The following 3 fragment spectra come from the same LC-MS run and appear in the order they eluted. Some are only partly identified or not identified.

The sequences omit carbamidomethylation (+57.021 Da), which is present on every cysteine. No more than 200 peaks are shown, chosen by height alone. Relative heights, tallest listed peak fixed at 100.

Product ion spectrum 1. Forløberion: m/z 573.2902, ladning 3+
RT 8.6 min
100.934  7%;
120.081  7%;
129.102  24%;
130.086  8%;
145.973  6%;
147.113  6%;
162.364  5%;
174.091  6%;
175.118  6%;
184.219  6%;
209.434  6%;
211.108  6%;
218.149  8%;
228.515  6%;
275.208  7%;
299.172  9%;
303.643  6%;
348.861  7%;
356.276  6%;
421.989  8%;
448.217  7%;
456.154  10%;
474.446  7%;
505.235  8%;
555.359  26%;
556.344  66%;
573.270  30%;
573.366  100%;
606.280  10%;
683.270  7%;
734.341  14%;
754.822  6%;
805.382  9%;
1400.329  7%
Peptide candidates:
* KKPQAETEAGATGSGER as its M+1 isotope (90%)
Theoretical neutral mass: 1715.8438 Da | Share of listed intensity explained: 18% | Bonds covered: 7 of 16 | Organism: Marchantia polymorpha
Explained peaks:
y1 175.12
y4 448.22
y5 505.24
y6 606.28
y6 2+ 303.64
y8 734.34
y9 805.38
b2 2+ 129.10

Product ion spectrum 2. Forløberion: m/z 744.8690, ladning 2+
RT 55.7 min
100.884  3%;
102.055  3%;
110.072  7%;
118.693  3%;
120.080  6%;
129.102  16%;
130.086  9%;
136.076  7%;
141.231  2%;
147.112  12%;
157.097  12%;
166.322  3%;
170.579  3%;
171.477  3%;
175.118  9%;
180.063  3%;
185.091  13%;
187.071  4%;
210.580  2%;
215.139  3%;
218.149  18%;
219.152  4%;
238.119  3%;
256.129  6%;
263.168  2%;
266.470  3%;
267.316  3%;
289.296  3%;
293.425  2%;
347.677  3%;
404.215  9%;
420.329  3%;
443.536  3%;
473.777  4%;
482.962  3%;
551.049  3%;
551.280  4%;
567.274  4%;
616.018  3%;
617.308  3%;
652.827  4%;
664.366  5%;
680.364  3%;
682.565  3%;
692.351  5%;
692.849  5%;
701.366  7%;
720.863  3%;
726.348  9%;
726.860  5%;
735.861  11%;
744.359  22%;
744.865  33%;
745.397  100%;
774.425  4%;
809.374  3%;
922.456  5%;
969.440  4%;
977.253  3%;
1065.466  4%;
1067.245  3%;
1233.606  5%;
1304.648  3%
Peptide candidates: not identified

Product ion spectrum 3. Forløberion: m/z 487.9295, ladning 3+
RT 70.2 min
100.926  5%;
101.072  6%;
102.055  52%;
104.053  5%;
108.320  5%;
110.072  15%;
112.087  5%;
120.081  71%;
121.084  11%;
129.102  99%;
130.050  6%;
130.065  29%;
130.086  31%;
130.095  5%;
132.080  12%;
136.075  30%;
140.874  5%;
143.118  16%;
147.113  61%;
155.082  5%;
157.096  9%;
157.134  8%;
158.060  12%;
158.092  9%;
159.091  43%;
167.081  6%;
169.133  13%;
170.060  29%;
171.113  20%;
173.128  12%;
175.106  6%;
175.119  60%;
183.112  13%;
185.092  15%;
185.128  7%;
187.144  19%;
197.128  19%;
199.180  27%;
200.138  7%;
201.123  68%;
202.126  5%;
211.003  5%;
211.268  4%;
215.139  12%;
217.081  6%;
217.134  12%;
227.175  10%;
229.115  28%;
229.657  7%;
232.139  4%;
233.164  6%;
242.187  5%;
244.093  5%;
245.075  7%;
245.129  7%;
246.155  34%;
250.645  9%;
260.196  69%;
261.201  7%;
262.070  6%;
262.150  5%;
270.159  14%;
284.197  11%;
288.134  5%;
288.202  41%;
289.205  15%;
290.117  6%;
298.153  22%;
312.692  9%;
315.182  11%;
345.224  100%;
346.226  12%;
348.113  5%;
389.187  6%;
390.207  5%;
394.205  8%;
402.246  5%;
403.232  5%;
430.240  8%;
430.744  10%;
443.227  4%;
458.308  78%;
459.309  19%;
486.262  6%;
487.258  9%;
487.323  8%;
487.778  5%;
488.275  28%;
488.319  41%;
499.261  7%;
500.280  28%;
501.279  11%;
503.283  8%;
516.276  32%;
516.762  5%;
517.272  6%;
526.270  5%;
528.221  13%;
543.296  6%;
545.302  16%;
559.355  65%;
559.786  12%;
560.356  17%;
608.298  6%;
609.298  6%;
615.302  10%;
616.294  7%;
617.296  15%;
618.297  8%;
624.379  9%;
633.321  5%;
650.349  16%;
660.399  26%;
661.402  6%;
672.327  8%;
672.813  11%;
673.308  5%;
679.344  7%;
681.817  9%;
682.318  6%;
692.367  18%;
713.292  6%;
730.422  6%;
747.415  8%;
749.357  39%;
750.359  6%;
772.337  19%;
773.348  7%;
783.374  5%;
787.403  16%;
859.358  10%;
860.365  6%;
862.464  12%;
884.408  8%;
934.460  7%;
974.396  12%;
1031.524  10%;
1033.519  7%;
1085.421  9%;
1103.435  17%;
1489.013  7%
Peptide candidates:
* WKLDEETTLVAR as its M+1 isotope (99%)
Theoretical neutral mass: 1459.7671 Da | Share of listed intensity explained: 27% | Bonds covered: 10 of 11 | Organism: Marchantia polymorpha
Explained peaks:
y1 175.12
y2 246.16
y3 345.22
y4 458.31
y4 2+ 229.66
y5 559.36
y6 660.40
y9 1033.52
b2 315.18
b2 2+ 158.09
b4 543.30
b5 672.33
b2-NH3 298.15
b4-NH3 526.27
b6-H2O 783.37
b7-H2O 884.41
internal LVA 284.20
immonium E 102.06
immonium R-NH3 112.09
immonium W 159.09
y3 isotope 346.23
y4 isotope 459.31
y5 isotope 560.36
y6 isotope 661.40

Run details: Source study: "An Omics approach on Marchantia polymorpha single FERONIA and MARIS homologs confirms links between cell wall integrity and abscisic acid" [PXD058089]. The material is from Marchantia polymorpha. Conditions of this sample: run type: fraction series; material: thallus with rhizoids; pooled conditions: Tak-1, Tak-2, Mpfer-1, Mpmri-1; extract: strong cation exchange fractionation; fraction: SCX fraction 8. Digestion of the proteins employed trypsin. Instrument: Q Exactive Plus, HCD.